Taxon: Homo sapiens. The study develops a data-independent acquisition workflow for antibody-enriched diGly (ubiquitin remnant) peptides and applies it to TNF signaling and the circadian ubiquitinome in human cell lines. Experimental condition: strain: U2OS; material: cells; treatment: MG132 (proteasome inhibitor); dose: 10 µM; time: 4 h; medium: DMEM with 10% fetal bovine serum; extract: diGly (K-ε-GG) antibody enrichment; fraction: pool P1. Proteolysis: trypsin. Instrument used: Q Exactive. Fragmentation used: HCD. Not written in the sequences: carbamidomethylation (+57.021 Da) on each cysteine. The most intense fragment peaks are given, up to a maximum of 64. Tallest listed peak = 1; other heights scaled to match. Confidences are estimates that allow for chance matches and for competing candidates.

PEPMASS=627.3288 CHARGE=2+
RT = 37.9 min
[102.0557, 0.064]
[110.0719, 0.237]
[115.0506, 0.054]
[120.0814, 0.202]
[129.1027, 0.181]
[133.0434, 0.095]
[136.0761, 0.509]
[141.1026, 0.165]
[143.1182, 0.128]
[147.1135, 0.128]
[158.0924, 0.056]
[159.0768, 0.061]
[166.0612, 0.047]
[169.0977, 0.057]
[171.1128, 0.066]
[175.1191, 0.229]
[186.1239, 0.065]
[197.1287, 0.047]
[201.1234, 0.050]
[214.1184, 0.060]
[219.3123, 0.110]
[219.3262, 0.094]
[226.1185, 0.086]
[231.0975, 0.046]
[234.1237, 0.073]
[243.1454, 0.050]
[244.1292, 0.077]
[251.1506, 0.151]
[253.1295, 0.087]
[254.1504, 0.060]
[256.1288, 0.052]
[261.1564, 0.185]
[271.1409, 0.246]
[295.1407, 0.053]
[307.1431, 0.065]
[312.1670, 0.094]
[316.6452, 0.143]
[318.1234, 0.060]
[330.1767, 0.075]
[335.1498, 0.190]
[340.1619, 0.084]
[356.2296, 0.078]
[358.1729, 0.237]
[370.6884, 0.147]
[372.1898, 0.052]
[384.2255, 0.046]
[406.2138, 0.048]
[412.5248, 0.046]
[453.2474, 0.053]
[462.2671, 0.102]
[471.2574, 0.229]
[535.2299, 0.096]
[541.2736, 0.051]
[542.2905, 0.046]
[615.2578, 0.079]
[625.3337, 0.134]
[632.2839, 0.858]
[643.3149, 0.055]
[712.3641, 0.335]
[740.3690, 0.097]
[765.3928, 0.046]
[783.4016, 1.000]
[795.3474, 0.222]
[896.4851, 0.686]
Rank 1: DK(+114.04)IASYSSLR
ID confidence: firm, 99%
Mods: a diglycine remnant of ubiquitin on K2
Theoretical neutral mass: 1252.6412 Da
Precursor error: +1.5 ppm
Cleavages seen: 6 of 9
Measured neutral mass: 1252.643 Da
Ions assigned: 175.1191 (y1+), 462.2671 (y4+), 625.3337 (y5+), 712.3641 (y6+), 783.4016 (y7+), 896.4851 (y8+), 358.1729 (b2+), 471.2574 (b3+), 542.2905 (b4+), 158.0924 (y1-NH3+), 765.3928 (y7-H2O+), 340.1619 (b2-H2O+), 453.2474 (b3-H2O+), 330.1767 (a2+), 159.0768 (int. AS), 201.1234 (int. SL), 356.2296 (int. K(+114.04)I), 136.0761 (imm. Y)